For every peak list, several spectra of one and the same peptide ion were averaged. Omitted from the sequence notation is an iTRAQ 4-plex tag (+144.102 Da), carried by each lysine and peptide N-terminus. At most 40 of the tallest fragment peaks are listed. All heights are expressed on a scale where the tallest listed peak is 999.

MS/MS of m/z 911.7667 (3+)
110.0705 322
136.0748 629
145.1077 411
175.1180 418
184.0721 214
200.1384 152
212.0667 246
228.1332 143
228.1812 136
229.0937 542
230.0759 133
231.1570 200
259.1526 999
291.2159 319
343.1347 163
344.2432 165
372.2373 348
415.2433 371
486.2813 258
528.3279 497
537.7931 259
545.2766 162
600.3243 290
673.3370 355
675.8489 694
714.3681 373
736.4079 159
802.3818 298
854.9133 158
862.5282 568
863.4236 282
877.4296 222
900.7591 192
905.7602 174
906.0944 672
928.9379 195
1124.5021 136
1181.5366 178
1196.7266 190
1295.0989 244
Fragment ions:
175.1180 → y1 +R
545.2766 → y4 +NQQ
673.3370 → y5 +Q
802.3818 → y6 +E
537.7931 → y7²⁺ +K
675.8489 → y9²⁺ +FE
928.9379 → y13²⁺
1124.5021 → y16²⁺ +NNY
1181.5366 → y17²⁺ +N
259.1526 → b1 +N
372.2373 → b2 +I
486.2813 → b3 +N
600.3243 → b4 +N
714.3681 → b5 +N
877.4296 → b6 +Y
231.1570 → a1
344.2432 → a2
905.7602 → precursor-H2O³⁺
906.0944 → precursor-NH3³⁺
200.1384 → int. IN-CO
228.1332 → int. IN
229.0937 → int. NN
230.0759 → int. ND
343.1347 → int. NNN
136.0748 → imm Y
145.1077 → intact tag
Ranking:
1. NINNNYYNNDFEKEQNQQR, probability 99%
Calculated mass: 2732.2783 Da
Explained intensity: 69%
Bond coverage: 12 of 18

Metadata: Organism of origin: Plasmodium falciparum. Ion dissociation was performed by HCD.